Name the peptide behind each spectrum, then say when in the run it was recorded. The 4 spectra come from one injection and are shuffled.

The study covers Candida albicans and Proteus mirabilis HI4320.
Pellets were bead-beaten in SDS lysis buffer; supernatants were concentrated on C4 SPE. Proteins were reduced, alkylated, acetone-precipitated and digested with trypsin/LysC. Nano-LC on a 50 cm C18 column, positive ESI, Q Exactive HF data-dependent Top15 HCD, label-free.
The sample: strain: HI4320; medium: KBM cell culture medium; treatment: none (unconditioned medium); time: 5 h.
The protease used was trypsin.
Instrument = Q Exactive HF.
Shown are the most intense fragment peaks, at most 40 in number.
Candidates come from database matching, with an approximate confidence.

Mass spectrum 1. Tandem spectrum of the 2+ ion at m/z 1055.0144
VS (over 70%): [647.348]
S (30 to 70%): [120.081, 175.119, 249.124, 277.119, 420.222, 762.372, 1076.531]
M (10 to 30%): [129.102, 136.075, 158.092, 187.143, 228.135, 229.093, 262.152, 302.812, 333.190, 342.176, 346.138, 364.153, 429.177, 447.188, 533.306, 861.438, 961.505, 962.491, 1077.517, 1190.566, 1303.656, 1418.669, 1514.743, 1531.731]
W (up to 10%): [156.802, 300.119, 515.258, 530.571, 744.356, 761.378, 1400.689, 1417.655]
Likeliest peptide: FESTINNLNNTVN(+0.98)NLSASR
Est. probability: 95%
Close rivals: none
Identified fragments: 175.119 -> y1 +R; 262.152 -> y2 +S; 333.190 -> y3 +A; 420.222 -> y4 +S; 533.306 -> y5 +L; 647.348 -> y6 +N; 762.372 -> y7 +N(+0.98); 861.438 -> y8 +V; 962.491 -> y9 +T; 1076.531 -> y10 +N; 1190.566 -> y11 +N; 1303.656 -> y12 +L; 1531.731 -> y14 +NN; 277.119 -> b2 +FE; 364.153 -> b3 +S; 158.092 -> y1-NH3; 744.356 -> y7-H2O; 1400.689 -> y13-NH3; 1514.743 -> y14-NH3; 346.138 -> b3-H2O; 447.188 -> b4-H2O; 249.124 -> a2; 228.135 -> internal IN; 229.093 -> internal NN; 342.176 -> internal INN; 120.081 -> imm(F)
Eluted at 81.4 min

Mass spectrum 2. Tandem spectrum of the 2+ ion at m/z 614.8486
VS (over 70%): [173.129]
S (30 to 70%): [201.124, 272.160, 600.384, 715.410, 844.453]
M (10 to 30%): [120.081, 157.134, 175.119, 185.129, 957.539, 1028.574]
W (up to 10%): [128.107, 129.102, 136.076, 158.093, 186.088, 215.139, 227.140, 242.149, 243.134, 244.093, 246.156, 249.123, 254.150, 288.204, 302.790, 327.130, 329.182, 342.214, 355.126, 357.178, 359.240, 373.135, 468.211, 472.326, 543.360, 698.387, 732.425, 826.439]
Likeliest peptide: SIALEN(+0.98)GAILAR
Est. probability: 99%
Close rivals: none
Identified fragments: 175.119 -> y1 +R; 246.156 -> y2 +A; 359.240 -> y3 +L; 472.326 -> y4 +I; 543.360 -> y5 +A; 600.384 -> y6 +G; 715.410 -> y7 +N(+0.98); 844.453 -> y8 +E; 957.539 -> y9 +L; 1028.574 -> y10 +A; 201.124 -> b2 +SI; 272.160 -> b3 +A; 158.093 -> y1-NH3; 342.214 -> y3-NH3; 698.387 -> y7-NH3; 826.439 -> y8-H2O; 254.150 -> b3-H2O; 173.129 -> a2; 157.134 -> internal IA-CO; 185.129 -> internal IA; 215.139 -> internal LE-CO; 242.149 -> internal GAI; 243.134 -> internal LE; 244.093 -> internal N(+0.98)GA; 357.178 -> internal N(+0.98)GAI; 373.135 -> internal EN(+0.98)GA
Eluted at 88.7 min

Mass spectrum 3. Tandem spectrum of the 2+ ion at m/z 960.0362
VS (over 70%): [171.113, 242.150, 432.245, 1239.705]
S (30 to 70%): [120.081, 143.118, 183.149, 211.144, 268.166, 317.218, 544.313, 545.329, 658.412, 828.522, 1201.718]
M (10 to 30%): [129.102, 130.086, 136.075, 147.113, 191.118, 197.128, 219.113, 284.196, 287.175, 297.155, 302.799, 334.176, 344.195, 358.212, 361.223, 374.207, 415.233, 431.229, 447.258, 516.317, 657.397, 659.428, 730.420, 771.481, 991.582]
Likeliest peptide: GLAFASGNPIYGLILN(+0.98)GLK
Est. probability: 99%
Close rivals: none
Identified fragments: 147.113 -> y1 +K; 317.218 -> y3 +GL; 432.245 -> y4 +N(+0.98); 545.329 -> y5 +L; 658.412 -> y6 +I; 828.522 -> y8 +GL; 991.582 -> y9 +Y; 1201.718 -> y11 +PI; 171.113 -> b2 +GL; 242.150 -> b3 +A; 129.102 -> y1-H2O; 130.086 -> y1-NH3; 143.118 -> a2; 183.149 -> internal PI-CO; 191.118 -> internal AF-CO; 211.144 -> internal PI; 219.113 -> internal AF; 284.196 -> internal GLI; 334.176 -> internal IYG; 374.207 -> internal PIY; 431.229 -> internal PIYG; 447.258 -> internal IYGL; 544.313 -> internal PIYGL; 657.397 -> internal PIYGLI; 120.081 -> imm(F); 136.075 -> imm(Y)
Eluted at 167.8 min

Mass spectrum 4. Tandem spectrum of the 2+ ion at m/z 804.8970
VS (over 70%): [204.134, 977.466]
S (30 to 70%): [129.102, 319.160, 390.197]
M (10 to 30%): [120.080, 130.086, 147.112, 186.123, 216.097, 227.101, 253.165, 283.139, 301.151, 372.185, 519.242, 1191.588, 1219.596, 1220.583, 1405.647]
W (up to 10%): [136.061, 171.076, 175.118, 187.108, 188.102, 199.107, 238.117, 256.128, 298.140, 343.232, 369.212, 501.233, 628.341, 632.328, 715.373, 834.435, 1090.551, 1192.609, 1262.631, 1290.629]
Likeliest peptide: LRGETASFDIEAN(+0.98)GK
Est. probability: 99%
Close rivals: none
Identified fragments: 147.112 -> y1 +K; 204.134 -> y2 +G; 319.160 -> y3 +N(+0.98); 390.197 -> y4 +A; 519.242 -> y5 +E; 632.328 -> y6 +I; 628.341 -> b6; 715.373 -> b7 +S; 977.466 -> b9 +FD; 1090.551 -> b10 +I; 1219.596 -> b11 +E; 1290.629 -> b12 +A; 1405.647 -> b13 +N(+0.98); 129.102 -> y1-H2O; 130.086 -> y1-NH3; 186.123 -> y2-H2O; 187.108 -> y2-NH3; 301.151 -> y3-H2O; 372.185 -> y4-H2O; 501.233 -> y5-H2O; 253.165 -> b2-NH3; 1262.631 -> a12; 120.080 -> imm(F)
Eluted at 49.5 min